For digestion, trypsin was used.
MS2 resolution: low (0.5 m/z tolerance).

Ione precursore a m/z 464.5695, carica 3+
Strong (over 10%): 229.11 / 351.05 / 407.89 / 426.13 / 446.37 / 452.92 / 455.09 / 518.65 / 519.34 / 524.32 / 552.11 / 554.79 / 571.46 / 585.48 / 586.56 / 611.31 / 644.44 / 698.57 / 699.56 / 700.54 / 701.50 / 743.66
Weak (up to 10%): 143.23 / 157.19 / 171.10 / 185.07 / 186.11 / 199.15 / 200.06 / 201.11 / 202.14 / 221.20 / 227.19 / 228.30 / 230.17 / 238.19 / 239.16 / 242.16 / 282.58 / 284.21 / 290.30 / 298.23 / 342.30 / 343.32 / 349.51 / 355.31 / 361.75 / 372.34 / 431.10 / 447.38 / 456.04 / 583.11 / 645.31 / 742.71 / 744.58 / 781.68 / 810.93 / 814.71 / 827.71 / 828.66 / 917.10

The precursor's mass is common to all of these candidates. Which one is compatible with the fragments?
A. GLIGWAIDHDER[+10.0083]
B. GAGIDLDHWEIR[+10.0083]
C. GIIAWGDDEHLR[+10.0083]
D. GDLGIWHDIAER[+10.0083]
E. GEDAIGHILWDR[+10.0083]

Answer C: GIIAWGDDEHLR[+10.0083].

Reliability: 99%
Assigned peaks: b2 171.10 | y1 185.07 | b3 284.21 | b4 355.31 | y10 3+ 407.89 | y7 2+ 426.13 | y8 2+ 519.34 | y9 2+ 554.79 | y10 2+ 611.31